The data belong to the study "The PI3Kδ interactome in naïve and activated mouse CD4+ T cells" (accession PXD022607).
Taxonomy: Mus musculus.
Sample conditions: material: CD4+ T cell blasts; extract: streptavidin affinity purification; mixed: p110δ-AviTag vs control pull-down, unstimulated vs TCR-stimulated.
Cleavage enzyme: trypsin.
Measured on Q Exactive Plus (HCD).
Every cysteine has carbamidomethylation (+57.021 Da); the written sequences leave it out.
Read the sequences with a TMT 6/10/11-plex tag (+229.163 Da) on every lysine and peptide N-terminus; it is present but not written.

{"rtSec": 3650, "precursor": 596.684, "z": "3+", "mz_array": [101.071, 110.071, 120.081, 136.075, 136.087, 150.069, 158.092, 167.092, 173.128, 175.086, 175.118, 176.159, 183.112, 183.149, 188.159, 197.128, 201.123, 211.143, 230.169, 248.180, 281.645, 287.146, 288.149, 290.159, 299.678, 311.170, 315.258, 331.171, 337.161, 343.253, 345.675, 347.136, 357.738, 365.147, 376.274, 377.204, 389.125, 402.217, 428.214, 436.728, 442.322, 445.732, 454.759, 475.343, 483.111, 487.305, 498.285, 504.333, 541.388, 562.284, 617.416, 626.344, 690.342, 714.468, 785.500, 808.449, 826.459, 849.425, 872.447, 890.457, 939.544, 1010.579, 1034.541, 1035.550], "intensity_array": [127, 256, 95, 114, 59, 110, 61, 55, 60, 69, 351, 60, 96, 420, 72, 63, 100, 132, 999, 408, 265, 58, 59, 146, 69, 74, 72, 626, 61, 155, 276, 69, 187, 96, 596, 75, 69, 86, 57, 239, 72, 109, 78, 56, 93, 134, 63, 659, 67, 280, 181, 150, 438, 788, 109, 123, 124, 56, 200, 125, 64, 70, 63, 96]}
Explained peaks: 101.071 -> imm(Q), 230.169 -> tag ion, 357.738 -> y4++, 376.274 -> y1+, 377.204 -> b1+, 487.305 -> y2-NH3+, 498.285 -> b3-CH4SO+, 504.333 -> y2+, 562.284 -> b3+, 617.416 -> y3+, 626.344 -> b4-CH4SO+, 690.342 -> b4+, 714.468 -> y4+, 785.500 -> y5+, 826.459 -> b6-CH4SO+, 872.447 -> b6-H2O+, 890.457 -> b6+, 939.544 -> b7-CH4SO+, 1010.579 -> b8-CH4SO+
Sequence: M[Oxidation]GQQISLAPIQK
Confidence: 0.99
Lower-ranked matches: nothing close
Calculated mass: 1787.0381 Da
Intensity explained: 48%
Bond coverage: 9 of 11
Protein match: CDK-activating kinase assembly factor MAT1 (Mnat1, P51949)
Species: Mus musculus
Measured neutral mass: 1787.030 Da
Residues whose order the peaks leave open: G2-Q3, I5-S6